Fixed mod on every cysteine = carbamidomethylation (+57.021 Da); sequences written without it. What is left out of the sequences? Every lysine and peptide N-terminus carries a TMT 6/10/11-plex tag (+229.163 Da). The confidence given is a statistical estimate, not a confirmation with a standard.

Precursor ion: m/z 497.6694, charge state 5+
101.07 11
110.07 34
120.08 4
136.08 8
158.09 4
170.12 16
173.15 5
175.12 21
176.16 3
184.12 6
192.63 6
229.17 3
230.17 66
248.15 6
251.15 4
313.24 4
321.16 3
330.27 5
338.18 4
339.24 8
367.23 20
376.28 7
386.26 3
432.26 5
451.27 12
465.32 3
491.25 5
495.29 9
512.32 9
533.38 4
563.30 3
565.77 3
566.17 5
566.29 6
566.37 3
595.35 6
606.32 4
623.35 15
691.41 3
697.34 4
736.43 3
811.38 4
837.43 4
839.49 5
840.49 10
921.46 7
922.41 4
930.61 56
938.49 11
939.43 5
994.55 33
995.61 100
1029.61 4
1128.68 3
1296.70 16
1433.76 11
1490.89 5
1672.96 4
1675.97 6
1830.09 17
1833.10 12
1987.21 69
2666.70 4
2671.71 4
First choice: HQQLSDLHKQNMDIYR [99%]
PTMs: only the fixed ones; Theoretical neutral mass: 2483.3109 Da; Error: -0.1 ppm; Intensity explained: 41%; Cleavages seen: 14 of 15; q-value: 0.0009; Protein: RNA-binding protein 5 (RBM5, P52756); Position in protein: 665-680; Organism: Homo sapiens; Measured neutral mass: 2483.311 Da; Order not fixed by the main ion series: S5-D6
Peak assignments:
mz,ion
175.12,y1
338.18,y2
451.27,y3
566.29,y4
697.34,y5
811.38,y6
939.43,y7
1296.70,y8
1433.76,y9
367.23,b1
184.12,b1++
495.29,b2
248.15,b2++
623.35,b3
736.43,b4
938.49,b6
158.09,y1-NH3
321.16,y2-NH3
922.41,y7-NH3
606.32,b3-NH3
921.46,b6-NH3
339.24,a1
595.35,a3
101.07,imm. Q
110.07,imm. H
136.08,imm. Y
230.17,whole tag

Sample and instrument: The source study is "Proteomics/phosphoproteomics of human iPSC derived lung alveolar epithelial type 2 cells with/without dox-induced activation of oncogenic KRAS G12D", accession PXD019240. organism=Homo sapiens. Experimental condition: strain: iPSC line with NKX2-1 GFP and SFTPC tdTomato reporters; material: iPSC-derived alveolar epithelial type 2 cells; genotype: doxycycline-inducible KRAS G12D in AAVS1; extract: whole proteome; tmt mix: doxycycline vs vehicle. Digestion protease: trypsin. Recorded on Q Exactive HF-X. These are deconvoluted peaks, so an ion of higher charge, the precursor included, can appear at its 1+ m/z.